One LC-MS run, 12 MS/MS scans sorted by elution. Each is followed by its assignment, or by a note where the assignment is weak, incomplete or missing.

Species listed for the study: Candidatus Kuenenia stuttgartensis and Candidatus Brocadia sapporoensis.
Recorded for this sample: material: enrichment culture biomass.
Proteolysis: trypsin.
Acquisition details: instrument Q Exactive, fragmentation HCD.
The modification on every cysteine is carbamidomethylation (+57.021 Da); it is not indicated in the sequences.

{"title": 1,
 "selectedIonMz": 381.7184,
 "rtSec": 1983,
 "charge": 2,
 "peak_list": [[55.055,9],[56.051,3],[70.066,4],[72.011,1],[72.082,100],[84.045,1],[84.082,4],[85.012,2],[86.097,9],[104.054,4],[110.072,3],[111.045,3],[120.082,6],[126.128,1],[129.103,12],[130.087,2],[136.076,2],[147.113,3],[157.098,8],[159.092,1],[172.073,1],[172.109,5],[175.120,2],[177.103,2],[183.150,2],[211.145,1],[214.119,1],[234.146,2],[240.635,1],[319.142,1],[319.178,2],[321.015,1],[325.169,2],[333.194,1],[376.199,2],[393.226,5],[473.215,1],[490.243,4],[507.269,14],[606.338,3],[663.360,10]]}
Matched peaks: 393.226 -> y3 +GFR[Methyl], 507.269 -> y4 +N, 606.338 -> y5 +V, 663.360 -> y6 +G, 157.098 -> b2 +VG, 172.109 -> y1-NH3, 319.178 -> y2-NH3, 376.199 -> y3-NH3, 490.243 -> y4-NH3, 129.103 -> a2, 172.073 -> internal NG, 214.119 -> internal VN, 319.142 -> internal NGF, 72.082 -> imm. V, 120.082 -> imm. F
Top candidate: VGVNGFR[Methyl] 85%
Molecular formula: C34H55N11O9; Monoisotopic mass: 761.4184 Da; Precursor mass error: +5.0 ppm; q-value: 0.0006

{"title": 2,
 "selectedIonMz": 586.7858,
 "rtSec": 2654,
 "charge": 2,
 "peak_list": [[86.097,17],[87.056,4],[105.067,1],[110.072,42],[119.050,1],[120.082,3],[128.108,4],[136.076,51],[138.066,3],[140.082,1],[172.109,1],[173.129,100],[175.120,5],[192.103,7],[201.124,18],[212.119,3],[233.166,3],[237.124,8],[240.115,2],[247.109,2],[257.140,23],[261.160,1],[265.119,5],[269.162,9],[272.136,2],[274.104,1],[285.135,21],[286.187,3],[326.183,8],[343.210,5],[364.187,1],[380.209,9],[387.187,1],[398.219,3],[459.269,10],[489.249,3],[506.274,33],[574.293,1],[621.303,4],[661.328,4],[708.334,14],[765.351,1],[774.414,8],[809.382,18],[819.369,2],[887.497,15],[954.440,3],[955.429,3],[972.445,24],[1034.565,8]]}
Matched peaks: 286.187 -> y2 +PR[Methyl], 343.210 -> y3 +G, 506.274 -> y4 +Y, 621.303 -> y5 +D, 708.334 -> y6 +S, 809.382 -> y7 +T, 972.445 -> y8 +Y, 201.124 -> b2 +SI, 364.187 -> b3 +Y, 172.109 -> y1-NH3, 269.162 -> y2-NH3, 326.183 -> y3-NH3, 489.249 -> y4-NH3, 954.440 -> y8-H2O, 173.129 -> a2, 237.124 -> internal YT-CO, 247.109 -> internal YT-H2O, 265.119 -> internal YT, 86.097 -> imm. L/I, 136.076 -> imm. Y
Top candidate: SIYTSDYGPR[Methyl] 60%

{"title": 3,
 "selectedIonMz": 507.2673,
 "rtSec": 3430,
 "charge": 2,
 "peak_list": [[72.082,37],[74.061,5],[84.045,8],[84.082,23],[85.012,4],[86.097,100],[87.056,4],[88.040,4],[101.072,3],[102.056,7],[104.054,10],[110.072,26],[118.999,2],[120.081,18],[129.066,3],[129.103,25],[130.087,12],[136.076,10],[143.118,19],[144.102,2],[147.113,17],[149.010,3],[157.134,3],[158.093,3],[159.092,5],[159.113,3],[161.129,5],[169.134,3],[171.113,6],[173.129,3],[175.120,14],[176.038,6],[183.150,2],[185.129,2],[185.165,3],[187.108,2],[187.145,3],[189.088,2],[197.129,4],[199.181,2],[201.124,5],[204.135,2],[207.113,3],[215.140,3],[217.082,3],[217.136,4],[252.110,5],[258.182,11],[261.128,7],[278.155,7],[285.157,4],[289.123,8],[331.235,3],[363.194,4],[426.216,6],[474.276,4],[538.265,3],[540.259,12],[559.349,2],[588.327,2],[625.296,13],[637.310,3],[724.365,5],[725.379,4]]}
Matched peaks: 147.113 -> y1 +K, 278.155 -> y2 +M, 474.276 -> y4 +PV, 725.379 -> y6 +HN, 363.194 -> y6²⁺, 426.216 -> b3 +[Formyl]-FIH, 540.259 -> b4 +N, 637.310 -> b5 +P, 129.103 -> y1-H2O, 130.087 -> y1-NH3, 261.128 -> y2-NH3, 169.134 -> internal PV-CO, 197.129 -> internal PV, 252.110 -> internal HN, 72.082 -> imm. V, 84.082 -> imm. K-NH3, 86.097 -> imm. L/I, 87.056 -> imm. N, 104.054 -> imm. M, 110.072 -> imm. H, 120.081 -> imm. F
Top candidate: [Formyl]-FIHNPVMK 85%
Molecular formula: C47H72N12O11S; Monoisotopic mass: 1012.5164 Da; Precursor mass error: +3.6 ppm; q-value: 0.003

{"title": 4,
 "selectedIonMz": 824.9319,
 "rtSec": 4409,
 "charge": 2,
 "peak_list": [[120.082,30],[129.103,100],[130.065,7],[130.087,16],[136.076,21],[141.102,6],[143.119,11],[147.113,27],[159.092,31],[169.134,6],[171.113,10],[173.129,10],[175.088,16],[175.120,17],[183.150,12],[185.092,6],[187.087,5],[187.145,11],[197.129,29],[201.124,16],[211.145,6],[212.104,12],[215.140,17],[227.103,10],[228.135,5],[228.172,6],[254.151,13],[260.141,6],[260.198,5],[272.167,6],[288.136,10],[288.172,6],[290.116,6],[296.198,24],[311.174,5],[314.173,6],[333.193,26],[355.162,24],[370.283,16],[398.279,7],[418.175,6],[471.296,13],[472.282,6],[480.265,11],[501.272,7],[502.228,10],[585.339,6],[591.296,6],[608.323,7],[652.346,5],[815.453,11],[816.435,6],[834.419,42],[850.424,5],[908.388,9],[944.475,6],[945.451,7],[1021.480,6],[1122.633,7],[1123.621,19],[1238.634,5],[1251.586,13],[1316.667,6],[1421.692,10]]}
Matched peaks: 147.113 -> y1 +K, 333.193 -> y2 +W, 480.265 -> y3 +F, 608.323 -> y4 +Q, 834.419 -> y6 +PE, 1251.586 -> y9 +SW[Oxidation]Q, 1421.692 -> y11 +GI, 228.172 -> b2 +KV, 398.279 -> b4 +GI, 815.453 -> b7 +SW[Oxidation]Q, 1316.667 -> b11, 129.103 -> y1-H2O, 130.087 -> y1-NH3, 591.296 -> y4-NH3, 944.475 -> y7-H2O, 945.451 -> y7-NH3, 211.145 -> b2-NH3, 370.283 -> a4, 355.162 -> internal QPE, 418.175 -> internal SW[Oxidation]Q, 502.228 -> internal PEQF, 120.082 -> imm. F, 159.092 -> imm. W
Top candidate: KVGISW[Oxidation]QPEQFWK 75%

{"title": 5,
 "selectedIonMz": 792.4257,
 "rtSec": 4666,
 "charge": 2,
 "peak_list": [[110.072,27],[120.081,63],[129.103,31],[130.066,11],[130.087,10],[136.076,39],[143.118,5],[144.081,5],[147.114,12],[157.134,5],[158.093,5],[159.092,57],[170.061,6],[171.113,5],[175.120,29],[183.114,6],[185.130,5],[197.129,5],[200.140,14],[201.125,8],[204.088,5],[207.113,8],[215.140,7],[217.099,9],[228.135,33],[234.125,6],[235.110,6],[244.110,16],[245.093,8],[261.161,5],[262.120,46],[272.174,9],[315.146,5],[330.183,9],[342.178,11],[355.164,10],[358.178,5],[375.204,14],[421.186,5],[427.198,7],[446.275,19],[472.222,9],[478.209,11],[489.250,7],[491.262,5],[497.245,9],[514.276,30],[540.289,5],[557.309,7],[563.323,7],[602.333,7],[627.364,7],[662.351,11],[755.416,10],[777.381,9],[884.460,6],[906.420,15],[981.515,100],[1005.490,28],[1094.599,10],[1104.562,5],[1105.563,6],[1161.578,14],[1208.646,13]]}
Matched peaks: 175.120 -> y1 +R, 514.276 -> y4 +PNQ, 627.364 -> y5 +L, 755.416 -> y6 +Q, 884.460 -> y7 +E, 981.515 -> y8 +P, 491.262 -> y8²⁺, 1094.599 -> y9 +L, 1208.646 -> y10 +N, 262.120 -> b2 +FN, 375.204 -> b3 +L, 489.250 -> b4 +N, 602.333 -> b5 +L, 158.093 -> y1-NH3, 497.245 -> y4-NH3, 244.110 -> b2-H2O, 245.093 -> b2-NH3, 358.178 -> b3-NH3, 472.222 -> b4-NH3, 234.125 -> a2, 200.140 -> internal NL-CO, 228.135 -> internal NL, 342.178 -> internal NLN, 355.164 -> internal PEQ, 120.081 -> imm. F
Top candidate: FNLNLPEQLPNQR picked at isotope +1 99%
Molecular formula: C70H111N21O21; Monoisotopic mass: 1581.8263 Da; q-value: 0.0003

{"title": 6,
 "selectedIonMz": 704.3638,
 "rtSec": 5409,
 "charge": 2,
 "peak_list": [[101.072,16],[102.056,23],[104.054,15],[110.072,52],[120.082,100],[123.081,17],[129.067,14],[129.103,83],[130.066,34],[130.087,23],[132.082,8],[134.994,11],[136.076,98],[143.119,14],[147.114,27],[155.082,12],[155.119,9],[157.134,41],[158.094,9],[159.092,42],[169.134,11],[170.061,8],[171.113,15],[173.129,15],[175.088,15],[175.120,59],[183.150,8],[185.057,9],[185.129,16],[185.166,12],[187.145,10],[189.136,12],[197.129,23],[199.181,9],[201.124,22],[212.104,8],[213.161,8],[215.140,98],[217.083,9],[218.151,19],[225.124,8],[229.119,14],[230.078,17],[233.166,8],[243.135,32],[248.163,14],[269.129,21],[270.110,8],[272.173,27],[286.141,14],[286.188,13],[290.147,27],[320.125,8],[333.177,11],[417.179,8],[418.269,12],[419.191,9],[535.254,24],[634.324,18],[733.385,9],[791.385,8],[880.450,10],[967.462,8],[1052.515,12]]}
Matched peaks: 147.114 -> y1 +K, 218.151 -> y2 +A, 333.177 -> y3 +D, 535.254 -> y4 +W[Oxidation], 634.324 -> y5 +V, 733.385 -> y6 +V, 1052.515 -> y9 +GDF, 243.135 -> b2 +EI, 129.103 -> y1-H2O, 130.087 -> y1-NH3, 201.124 -> y2-NH3, 225.124 -> b2-H2O, 102.056 -> a1, 215.140 -> a2, 286.141 -> internal IGD, 320.125 -> internal GDF, 417.179 -> internal VW[Oxidation]D, 120.082 -> imm. F, 159.092 -> imm. W
Top candidate: EIIGDFVVW[Oxidation]DAK 90%
Molecular formula: C66H98N14O20; Monoisotopic mass: 1406.7082 Da; Precursor mass error: +3.5 ppm; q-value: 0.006

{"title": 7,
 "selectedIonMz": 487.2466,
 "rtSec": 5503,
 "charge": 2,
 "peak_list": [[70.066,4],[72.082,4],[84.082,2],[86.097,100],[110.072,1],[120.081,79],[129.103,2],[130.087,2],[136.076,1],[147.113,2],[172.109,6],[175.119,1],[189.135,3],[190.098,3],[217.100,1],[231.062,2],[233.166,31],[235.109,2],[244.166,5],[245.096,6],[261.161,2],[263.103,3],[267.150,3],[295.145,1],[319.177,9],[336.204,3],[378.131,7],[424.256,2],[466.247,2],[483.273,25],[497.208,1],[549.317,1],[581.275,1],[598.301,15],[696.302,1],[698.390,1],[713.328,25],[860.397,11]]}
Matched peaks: 189.135 -> y1 +R[Methyl], 336.204 -> y2 +F, 483.273 -> y3 +F, 598.301 -> y4 +D, 713.328 -> y5 +D, 860.397 -> y6 +F, 261.161 -> b2 +LF, 172.109 -> y1-NH3, 319.177 -> y2-NH3, 466.247 -> y3-NH3, 581.275 -> y4-NH3, 696.302 -> y5-NH3, 233.166 -> a2, 231.062 -> internal DD, 235.109 -> internal FD-CO, 263.103 -> internal FD, 267.150 -> internal FF-CO, 295.145 -> internal FF, 378.131 -> internal FDD, 86.097 -> imm. L/I, 120.081 -> imm. F
Top candidate: LFDDFFR[Methyl] 90%
Molecular formula: C48H64N10O12; Monoisotopic mass: 972.4705 Da; Precursor mass error: +8.3 ppm; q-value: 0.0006

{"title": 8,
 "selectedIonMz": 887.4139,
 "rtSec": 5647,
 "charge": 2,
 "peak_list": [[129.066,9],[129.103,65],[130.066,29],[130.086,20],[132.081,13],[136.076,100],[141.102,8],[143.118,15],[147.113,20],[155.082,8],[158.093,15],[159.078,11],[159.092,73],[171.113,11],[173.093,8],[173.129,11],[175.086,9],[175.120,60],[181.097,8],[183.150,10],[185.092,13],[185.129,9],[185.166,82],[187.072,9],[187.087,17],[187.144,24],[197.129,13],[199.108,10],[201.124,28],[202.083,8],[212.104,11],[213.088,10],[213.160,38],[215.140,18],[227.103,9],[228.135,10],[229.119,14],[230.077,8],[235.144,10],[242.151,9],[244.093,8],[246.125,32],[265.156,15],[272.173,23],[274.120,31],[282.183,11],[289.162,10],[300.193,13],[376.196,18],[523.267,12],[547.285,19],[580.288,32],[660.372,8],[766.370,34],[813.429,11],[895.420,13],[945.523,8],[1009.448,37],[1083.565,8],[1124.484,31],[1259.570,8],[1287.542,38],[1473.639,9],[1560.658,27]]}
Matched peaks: 175.120 -> y1 +R, 289.162 -> y2 +N, 376.196 -> y3 +S, 523.267 -> y4 +F, 580.288 -> y5 +G, 766.370 -> y6 +W, 895.420 -> y7 +E, 1009.448 -> y8 +N, 1124.484 -> y9 +D, 1287.542 -> y10 +Y, 1473.639 -> y11 +W, 1560.658 -> y12 +S, 213.160 -> b2 +VI, 300.193 -> b3 +S, 158.093 -> y1-NH3, 282.183 -> b3-H2O, 185.166 -> a2, 173.129 -> internal IS-CO, 201.124 -> internal IS, 202.083 -> internal SN, 230.077 -> internal DN, 244.093 -> internal NE, 246.125 -> internal SW-CO, 274.120 -> internal SW, 136.076 -> imm. Y, 159.092 -> imm. W
Top candidate: VISWYDNEWGFSNR picked at isotope +1 99%
Molecular formula: C82H109N21O24; Monoisotopic mass: 1771.7954 Da; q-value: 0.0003

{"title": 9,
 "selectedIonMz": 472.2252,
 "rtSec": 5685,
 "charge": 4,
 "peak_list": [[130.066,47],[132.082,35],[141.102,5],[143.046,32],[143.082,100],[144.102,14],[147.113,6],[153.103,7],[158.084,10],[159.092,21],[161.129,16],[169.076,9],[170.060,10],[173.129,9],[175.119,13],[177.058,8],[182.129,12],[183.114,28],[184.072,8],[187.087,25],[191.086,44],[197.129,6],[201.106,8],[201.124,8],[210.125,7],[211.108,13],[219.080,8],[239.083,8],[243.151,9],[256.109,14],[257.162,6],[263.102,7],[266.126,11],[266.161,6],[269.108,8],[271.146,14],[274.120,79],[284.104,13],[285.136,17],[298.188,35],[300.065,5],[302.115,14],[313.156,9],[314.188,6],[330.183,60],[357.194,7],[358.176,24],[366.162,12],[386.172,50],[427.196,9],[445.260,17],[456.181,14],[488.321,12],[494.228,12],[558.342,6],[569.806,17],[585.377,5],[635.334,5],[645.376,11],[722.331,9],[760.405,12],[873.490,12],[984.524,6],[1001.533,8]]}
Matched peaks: none
Top candidate: unknown

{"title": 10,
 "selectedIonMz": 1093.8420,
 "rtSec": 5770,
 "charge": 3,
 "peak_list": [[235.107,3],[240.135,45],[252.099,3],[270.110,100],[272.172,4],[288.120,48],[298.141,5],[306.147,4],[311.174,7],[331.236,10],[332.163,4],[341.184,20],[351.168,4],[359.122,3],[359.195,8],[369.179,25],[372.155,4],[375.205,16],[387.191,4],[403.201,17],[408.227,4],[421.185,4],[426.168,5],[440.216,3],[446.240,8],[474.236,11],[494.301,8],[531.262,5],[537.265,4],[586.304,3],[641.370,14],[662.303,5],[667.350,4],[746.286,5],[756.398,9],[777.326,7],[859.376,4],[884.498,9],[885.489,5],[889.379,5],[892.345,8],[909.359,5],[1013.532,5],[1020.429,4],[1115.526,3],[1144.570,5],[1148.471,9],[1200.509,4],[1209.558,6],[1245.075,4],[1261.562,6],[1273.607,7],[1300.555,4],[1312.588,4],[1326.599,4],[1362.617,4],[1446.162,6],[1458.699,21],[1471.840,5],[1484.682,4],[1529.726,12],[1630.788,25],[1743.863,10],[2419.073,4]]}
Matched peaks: 331.236 -> y3 +LAK, 494.301 -> y4 +Y, 641.370 -> y5 +F, 756.398 -> y6 +D, 884.498 -> y7 +K, 1013.532 -> y8 +E, 1144.570 -> y9 +M, 1273.607 -> y10 +E, 1458.699 -> y12 +GQ, 1529.726 -> y13 +A, 1630.788 -> y14 +T, 1743.863 -> y15 +I, 1115.526 -> y19²⁺, 1209.558 -> y21²⁺ +GM, 1245.075 -> y22²⁺ +A, 1326.599 -> y23²⁺ +Y, 1446.162 -> y26²⁺ +PAA, 288.120 -> b3 +AES, 387.191 -> b4 +V, 1261.562 -> b24²⁺, 270.110 -> b3-H2O, 369.179 -> b4-H2O, 537.265 -> b6-H2O, 359.195 -> a4, 235.107 -> internal AY, 240.135 -> internal PAA, 306.147 -> internal AAY, 359.122 -> internal DDQ, 372.155 -> internal DQQ, 403.201 -> internal PAAY, 426.168 -> internal DFY, 474.236 -> internal PAAYA, 531.262 -> internal PAAYAG
Top candidate: AESVPAAYAGMDDQQITAGQEMEKDFYLAK picked at isotope +2 99%
Molecular formula: C142H217N35O50S2; Monoisotopic mass: 3276.4955 Da; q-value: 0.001

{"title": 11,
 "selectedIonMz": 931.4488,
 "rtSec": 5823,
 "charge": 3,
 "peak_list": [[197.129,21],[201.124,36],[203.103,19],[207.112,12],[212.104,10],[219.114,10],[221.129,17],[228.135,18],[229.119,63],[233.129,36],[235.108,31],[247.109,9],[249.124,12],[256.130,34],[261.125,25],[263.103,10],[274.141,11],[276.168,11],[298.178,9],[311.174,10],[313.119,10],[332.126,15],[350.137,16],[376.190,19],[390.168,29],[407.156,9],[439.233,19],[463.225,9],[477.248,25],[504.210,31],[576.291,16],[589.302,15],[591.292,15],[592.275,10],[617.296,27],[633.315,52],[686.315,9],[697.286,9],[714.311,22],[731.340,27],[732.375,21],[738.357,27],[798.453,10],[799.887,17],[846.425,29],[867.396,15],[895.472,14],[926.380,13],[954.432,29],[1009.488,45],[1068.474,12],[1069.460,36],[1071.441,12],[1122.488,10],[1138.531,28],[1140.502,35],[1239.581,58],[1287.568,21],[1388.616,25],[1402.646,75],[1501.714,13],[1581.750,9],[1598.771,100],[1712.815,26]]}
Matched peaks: 276.168 -> y2 +TR, 439.233 -> y3 +Y, 576.291 -> y4 +H, 633.315 -> y5 +G, 732.375 -> y6 +V, 846.425 -> y7 +N, 1009.488 -> y8 +Y, 1138.531 -> y9 +E, 1239.581 -> y10 +T, 1402.646 -> y11 +Y, 1501.714 -> y12 +V, 1598.771 -> y13 +P, 799.887 -> y13²⁺, 1712.815 -> y14 +N, 229.119 -> b2 +ID, 376.190 -> b3 +F, 463.225 -> b4 +S, 1581.750 -> y13-NH3, 201.124 -> a2, 197.129 -> internal PV, 207.112 -> internal FS-CO, 212.104 -> internal NP, 228.135 -> internal NL, 233.129 -> internal PY-CO, 235.108 -> internal FS, 261.125 -> internal PY, 263.103 -> internal DF, 311.174 -> internal NPV, 332.126 -> internal DFS-H2O, 350.137 -> internal DFS, 390.168 -> internal PYE, 407.156 -> internal YEN, 504.210 -> internal PYEN, 617.296 -> internal PYENL, 731.340 -> internal PYENLN
Top candidate: IDFSPYENLNPVYTEYNVGHYTR picked at isotope +1 95%
Molecular formula: C128H179N31O40; Monoisotopic mass: 2790.2926 Da; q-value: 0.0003

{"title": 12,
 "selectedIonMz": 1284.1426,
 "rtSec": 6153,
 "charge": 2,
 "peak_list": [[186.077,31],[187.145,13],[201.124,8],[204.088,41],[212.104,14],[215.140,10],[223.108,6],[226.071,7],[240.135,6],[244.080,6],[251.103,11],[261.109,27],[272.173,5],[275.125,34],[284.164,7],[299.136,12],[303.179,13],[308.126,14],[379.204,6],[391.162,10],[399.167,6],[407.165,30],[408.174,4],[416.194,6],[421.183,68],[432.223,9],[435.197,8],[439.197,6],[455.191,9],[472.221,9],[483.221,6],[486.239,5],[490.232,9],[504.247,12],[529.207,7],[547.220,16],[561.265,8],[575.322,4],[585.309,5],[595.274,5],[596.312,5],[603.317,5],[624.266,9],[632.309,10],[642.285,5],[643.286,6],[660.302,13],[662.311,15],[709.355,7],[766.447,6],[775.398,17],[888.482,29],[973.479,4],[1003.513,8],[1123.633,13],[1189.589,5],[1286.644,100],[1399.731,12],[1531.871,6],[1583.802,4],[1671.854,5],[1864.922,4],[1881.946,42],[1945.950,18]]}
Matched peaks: 303.179 -> y2 +QR, 432.223 -> y3 +E, 561.265 -> y4 +E, 662.311 -> y5 +T, 775.398 -> y6 +L, 888.482 -> y7 +I, 1003.513 -> y8 +D, 1189.589 -> y9 +W, 1286.644 -> y10 +P, 1399.731 -> y11 +I, 1945.950 -> y16, 973.479 -> y16²⁺, 215.140 -> b2 +TI, 1881.946 -> y16-CH4SO, 284.164 -> b3-H2O, 504.247 -> b5-H2O, 603.317 -> b6-H2O, 187.145 -> a2, 299.136 -> internal PNS, 308.126 -> internal SYG, 399.167 -> internal PWD, 547.220 -> internal PNSTM[Oxidation], 660.302 -> internal PNSTM[Oxidation]I
Top candidate: TISYGVPNSTM[Oxidation]IPWDILTEEQR picked at isotope +1 98%
Molecular formula: C113H176N28O38S; Monoisotopic mass: 2565.2421 Da; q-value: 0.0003